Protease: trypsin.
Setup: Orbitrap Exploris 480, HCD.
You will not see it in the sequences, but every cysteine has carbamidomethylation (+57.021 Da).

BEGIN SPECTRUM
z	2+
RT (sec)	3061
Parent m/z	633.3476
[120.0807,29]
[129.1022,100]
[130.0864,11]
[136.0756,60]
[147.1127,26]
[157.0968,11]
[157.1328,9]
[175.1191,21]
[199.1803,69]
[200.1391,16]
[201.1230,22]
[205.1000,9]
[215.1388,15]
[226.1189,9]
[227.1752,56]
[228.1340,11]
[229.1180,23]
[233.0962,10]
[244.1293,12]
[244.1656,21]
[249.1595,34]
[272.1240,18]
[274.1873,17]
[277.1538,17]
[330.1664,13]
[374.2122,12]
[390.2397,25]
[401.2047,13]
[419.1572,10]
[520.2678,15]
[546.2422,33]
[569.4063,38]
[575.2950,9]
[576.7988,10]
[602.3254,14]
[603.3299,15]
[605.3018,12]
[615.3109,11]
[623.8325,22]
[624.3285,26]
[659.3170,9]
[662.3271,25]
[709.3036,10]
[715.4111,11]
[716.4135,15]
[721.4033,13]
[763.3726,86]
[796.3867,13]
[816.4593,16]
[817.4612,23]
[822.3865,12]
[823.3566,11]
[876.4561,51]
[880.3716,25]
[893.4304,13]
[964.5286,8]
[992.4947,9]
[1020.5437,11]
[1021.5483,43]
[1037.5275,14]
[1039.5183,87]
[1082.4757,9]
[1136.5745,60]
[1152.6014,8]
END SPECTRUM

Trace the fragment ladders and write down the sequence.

The neutral mass of the precursor (m/z 633.3476, 2+) is 1264.681 Da.

In the y series, reading runs from the C-terminus and begins at water plus a proton (19.018):
y1 147.1127: +128.0949 = K
y 575.2950: +428.1823 = residues left unassigned
y 662.3271: +87.0321 = S
y 763.3726: +101.0455 = T
y 876.4561: +113.0835 = L/I
y 1039.5183: +163.0622 = Y
y 1152.6014: +113.0831 = L/I
Gap from the last y ion to MH+: 113.09 = L/I

Take a proton (1.007) as the start and read the b series from the N-terminus:
b2 227.1752: +226.1679 = possibly L/I + L/I
b3 390.2397: +163.0645 = Y

So far the sequence reads LLYLTS(428.1823 Da)K, with masses in place of the unread parts. I and L are not distinguished.

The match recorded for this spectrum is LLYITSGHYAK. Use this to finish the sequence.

428.1823 = GHYA (calculated 428.181)
The whole peptide comes to 1264.682 Da, against 1264.681 measured.

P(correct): 99%
Peak identities:
y1+ 147.1127
y5+ 575.2950
y6+ 662.3271
y7+ 763.3726
y8+ 876.4561
y9+ 1039.5183
y9++ 520.2678
y10+ 1152.6014
y10++ 576.7988
b2+ 227.1752
b3+ 390.2397
y1-H2O+ 129.1022
y1-NH3+ 130.0864
y2-H2O+ 200.1391
y2-NH3+ 201.1230
a2+ 199.1803
imm(Y) 136.0756
Probable co-eluting peptide: KDGFTLAQEVR (2+, m/z 632.34): y1+ 175.1191, b2+ 244.1293, y2+ 274.1873, y5+ 602.3254, y6+ 715.4111, y7+ 816.4593, y9+ 1020.5437